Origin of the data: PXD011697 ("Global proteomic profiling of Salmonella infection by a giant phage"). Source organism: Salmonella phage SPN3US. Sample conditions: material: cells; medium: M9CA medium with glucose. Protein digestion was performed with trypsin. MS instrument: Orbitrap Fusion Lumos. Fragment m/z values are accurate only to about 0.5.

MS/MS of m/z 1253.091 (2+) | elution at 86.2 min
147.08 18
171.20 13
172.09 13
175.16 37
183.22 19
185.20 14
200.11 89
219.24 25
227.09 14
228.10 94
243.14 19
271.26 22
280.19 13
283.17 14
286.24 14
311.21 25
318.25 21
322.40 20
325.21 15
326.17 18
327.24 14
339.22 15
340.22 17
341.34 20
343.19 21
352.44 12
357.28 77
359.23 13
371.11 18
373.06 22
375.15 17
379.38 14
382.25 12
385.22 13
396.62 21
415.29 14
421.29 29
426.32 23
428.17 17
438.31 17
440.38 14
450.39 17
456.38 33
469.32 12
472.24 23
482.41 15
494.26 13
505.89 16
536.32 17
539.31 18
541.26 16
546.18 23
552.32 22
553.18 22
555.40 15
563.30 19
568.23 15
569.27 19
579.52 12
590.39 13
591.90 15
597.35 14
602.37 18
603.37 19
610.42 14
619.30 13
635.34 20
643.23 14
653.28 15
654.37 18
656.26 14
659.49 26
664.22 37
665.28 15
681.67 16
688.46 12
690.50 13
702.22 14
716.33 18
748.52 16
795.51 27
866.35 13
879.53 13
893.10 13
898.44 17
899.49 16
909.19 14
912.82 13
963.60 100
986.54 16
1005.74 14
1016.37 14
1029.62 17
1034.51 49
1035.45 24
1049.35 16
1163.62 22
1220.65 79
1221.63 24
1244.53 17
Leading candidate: NIEVNGPTTDMIGEAPAMQDVFR
Probability correct: 99%
Could also be: nothing close
Modified residues: none; Theoretical neutral mass: 2504.1676 Da; Backbone bonds with an ion: 14 of 22; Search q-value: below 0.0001; Precursor neutral mass: 2504.167 Da
Fragment matches:
y1	175.16
a2	200.11
b2	228.10
y2	322.40
b3-H2O	339.22
b3-NH3	340.22
b3	357.28
y3	421.29
b4-H2O	438.31
b4	456.38
y4	536.32
b5-H2O	552.32
b6-NH3	610.42
y5	664.22
y5 isotope	665.28
y6	795.51
y7	866.35
a9	898.44
y8	963.60
y9	1034.51
y9 isotope	1035.45
y10	1163.62
y11	1220.65
y11 isotope	1221.63